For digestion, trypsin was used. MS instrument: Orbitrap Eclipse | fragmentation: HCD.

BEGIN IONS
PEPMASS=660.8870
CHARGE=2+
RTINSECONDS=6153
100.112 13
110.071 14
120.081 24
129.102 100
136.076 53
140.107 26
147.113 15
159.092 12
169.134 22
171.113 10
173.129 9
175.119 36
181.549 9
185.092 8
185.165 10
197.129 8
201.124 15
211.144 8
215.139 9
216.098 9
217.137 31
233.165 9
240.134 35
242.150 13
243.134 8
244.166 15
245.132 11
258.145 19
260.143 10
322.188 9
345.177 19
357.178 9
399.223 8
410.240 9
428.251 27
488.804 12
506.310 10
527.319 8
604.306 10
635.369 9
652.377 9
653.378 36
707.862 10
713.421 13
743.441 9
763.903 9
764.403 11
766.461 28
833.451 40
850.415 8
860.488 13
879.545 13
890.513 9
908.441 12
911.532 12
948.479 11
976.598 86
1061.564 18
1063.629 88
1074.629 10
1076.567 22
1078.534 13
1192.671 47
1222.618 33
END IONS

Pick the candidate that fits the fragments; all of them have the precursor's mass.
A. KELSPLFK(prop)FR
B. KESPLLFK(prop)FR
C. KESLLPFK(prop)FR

Candidate B. Matched b and y ions per candidate: 8 for A, 12 for B and 10 for C.

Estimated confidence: 0.90
Peaks accounted for: 120.08 imm. F, 175.12 y1, 240.13 b2-H2O, 258.15 b2, 322.19 y2, 345.18 b3, 488.80 y7 2+, 506.31 y3, 635.37 y4-H2O, 652.38 prec-NH3 2+, 653.38 y4, 766.46 y5, 879.55 y6, 976.60 y7, 1063.63 y8, 1192.67 y9